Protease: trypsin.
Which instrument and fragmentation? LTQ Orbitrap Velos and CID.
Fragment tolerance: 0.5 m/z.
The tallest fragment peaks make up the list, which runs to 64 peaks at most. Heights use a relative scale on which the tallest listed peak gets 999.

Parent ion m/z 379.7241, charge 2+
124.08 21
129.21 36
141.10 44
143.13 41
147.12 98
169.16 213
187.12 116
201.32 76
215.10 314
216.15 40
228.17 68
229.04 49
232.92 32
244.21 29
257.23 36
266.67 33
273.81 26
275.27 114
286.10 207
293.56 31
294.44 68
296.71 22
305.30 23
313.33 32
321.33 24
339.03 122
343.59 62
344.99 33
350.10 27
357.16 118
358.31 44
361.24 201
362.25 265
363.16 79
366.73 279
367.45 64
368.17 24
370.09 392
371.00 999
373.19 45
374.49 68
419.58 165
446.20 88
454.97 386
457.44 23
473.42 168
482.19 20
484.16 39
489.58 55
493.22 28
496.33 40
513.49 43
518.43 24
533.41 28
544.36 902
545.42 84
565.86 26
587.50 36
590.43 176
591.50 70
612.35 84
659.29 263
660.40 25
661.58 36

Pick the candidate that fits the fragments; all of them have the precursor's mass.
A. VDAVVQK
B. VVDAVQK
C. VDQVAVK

Answer: A
The counts of b and y ions that match are 10 for A, 6 for B and 7 for C.

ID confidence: very high
Interpreted peaks:
y1	147.12
y2	275.27
y4	473.42
y5	544.36
y6	659.29
b2	215.10
b3	286.10
b6	612.35
a2	187.12
y3-NH3 or a4	357.16
p-H2O++	371.00
y5 iso1	545.42
y6 iso1	660.40